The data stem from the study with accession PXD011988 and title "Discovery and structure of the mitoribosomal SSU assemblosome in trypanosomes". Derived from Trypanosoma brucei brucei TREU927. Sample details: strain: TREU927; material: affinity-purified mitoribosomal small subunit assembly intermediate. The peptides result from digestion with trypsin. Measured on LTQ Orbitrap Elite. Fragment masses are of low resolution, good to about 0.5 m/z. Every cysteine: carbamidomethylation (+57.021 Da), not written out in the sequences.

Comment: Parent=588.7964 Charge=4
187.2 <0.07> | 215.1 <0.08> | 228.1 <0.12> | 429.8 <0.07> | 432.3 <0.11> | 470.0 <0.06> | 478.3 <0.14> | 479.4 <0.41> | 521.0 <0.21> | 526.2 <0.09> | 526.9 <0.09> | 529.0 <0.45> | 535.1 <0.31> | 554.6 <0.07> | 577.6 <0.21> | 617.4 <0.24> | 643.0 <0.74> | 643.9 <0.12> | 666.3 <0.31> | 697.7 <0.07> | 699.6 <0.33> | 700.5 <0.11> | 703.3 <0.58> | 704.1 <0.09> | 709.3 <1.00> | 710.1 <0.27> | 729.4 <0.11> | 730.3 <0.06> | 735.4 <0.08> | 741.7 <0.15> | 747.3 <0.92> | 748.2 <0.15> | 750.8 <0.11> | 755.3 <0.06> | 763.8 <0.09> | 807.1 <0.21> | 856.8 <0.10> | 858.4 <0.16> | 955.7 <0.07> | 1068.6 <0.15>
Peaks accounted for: b2 or y2-H2O at 228.1; y6++ at 429.8; y3 at 432.3; b8++ at 478.3; y7++ at 479.4; y8++ at 529.0; b9++ at 535.1; y15+++ at 617.4; y10++ at 643.0; y16+++ at 666.3; y11++ at 699.6; b17+++ at 703.3; y17+++ at 709.3; y5 at 729.4; y5 isotope at 730.3; y18+++ at 747.3; y12++ at 763.8; y13++ at 807.1; y14++ at 856.8; y6 at 858.4; b8 at 955.7; b9 at 1068.6
Possible peptides: {"LNEFHVSQLLDVVECHWAR": "firm"}
Formula: C105H158N30O30S
Monoisotopic mass: 2351.1481 Da
Precursor mass error: +3.6 ppm
Matched intensity: 76%
Measured neutral mass: 2351.156 Da
Order taken from the database: L10-D11, C15-H16, A18-R19